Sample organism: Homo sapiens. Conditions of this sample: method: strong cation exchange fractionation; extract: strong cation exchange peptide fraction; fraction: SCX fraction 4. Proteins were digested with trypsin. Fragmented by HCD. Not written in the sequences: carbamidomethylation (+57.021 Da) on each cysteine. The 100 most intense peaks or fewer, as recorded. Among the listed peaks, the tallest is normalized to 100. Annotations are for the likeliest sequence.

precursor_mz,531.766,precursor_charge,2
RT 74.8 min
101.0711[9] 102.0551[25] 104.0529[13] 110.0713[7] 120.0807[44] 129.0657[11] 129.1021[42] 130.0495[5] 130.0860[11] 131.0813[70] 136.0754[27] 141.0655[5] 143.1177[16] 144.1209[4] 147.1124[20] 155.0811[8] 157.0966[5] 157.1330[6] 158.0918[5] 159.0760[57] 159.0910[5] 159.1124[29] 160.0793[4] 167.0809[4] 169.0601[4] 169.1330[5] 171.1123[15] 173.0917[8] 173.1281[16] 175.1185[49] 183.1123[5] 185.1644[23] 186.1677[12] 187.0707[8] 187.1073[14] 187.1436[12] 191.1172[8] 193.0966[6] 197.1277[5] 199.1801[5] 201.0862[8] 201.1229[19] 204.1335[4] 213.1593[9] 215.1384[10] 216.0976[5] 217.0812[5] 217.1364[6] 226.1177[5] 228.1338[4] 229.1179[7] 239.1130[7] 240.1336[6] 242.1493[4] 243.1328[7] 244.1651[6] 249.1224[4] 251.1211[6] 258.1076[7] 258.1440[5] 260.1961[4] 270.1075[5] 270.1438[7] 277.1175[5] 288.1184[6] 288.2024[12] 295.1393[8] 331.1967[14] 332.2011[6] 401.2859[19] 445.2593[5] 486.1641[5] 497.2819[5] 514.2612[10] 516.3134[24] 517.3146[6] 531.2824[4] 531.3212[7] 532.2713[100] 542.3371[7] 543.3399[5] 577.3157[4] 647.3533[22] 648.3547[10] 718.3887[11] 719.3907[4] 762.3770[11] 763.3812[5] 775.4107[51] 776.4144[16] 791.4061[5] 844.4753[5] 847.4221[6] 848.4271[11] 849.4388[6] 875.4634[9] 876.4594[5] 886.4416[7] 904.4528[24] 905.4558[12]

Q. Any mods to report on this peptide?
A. No, none to report.

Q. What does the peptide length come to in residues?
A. Peptide length = 10 residues.

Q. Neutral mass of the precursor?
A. 1061.517 Da, found by subtracting 1.00728 from the m/z and multiplying the difference by 2.

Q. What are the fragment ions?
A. imm E (102.06), imm M (104.05), a2 (131.08), b2-H2O (141.07), y1-NH3 (158.09), b2 (159.08), b2 iso1 (160.08), y1 (175.12), int. AEG (258.11), b3-H2O (270.11), b3 (288.12), y2 (288.20), y3 (401.29), y4 (516.31), y4 iso1 (517.31), y5 (647.35), y5 iso1 (648.35), y6 (718.39), y6 iso1 (719.39), y7 (775.41), y7 iso1 (776.41), y8-H2O (886.44), y8 (904.45), y8 iso1 (905.46)

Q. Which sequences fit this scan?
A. SAEGAMDLLR
Confidence: almost certain
Close rivals: -

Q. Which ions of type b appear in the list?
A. b2 and b3.

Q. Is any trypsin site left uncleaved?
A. There are none.

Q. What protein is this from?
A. Transcription elongation factor A protein 2 (TCEA2, Q15560), residues 23 to 32.